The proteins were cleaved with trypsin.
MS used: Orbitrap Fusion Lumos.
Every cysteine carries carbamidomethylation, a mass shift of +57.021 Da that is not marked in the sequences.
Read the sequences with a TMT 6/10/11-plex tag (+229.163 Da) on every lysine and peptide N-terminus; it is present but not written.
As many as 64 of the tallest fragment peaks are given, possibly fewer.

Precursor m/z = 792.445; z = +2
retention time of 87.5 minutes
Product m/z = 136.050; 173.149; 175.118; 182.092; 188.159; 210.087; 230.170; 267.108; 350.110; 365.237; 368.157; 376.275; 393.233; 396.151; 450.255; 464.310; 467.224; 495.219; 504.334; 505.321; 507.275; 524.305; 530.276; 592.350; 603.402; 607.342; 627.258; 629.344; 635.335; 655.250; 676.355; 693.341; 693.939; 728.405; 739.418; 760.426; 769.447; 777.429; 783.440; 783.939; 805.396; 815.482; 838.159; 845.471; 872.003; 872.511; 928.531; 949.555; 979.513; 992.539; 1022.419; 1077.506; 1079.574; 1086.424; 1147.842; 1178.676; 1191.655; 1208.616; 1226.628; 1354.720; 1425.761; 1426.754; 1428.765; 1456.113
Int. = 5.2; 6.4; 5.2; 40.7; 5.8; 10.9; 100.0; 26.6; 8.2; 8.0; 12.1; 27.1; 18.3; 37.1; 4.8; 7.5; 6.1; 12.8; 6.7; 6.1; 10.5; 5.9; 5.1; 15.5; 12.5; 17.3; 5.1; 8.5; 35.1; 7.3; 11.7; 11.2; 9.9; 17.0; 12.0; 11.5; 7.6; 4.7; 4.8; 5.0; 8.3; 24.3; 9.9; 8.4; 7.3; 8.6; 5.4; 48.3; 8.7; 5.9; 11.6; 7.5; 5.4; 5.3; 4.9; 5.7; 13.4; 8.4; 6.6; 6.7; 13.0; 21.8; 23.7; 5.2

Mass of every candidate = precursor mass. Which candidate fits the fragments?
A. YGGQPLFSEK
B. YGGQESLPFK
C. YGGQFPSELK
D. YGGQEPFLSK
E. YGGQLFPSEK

It is A, YGGQPLFSEK. Totals of matched b and y ions: 14 for A, 8 for B, 8 for C, 8 for D and 12 for E.

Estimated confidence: 99%
Fragment matches: 230.170 is intact tag | 365.237 is a1+ | 376.275 is y1+ | 393.233 is b1+ | 450.255 is b2+ | 505.321 is y2+ | 507.275 is b3+ | 592.350 is y3+ | 607.342 is a4+ | 635.335 is b4+ | 739.418 is y4+ | 783.440 is prec-H2O++ | 783.939 is prec-NH3++ | 845.471 is b6+ | 949.555 is y6+ | 992.539 is b7+ | 1079.574 is b8+ | 1191.655 is y9+ | 1208.616 is b9+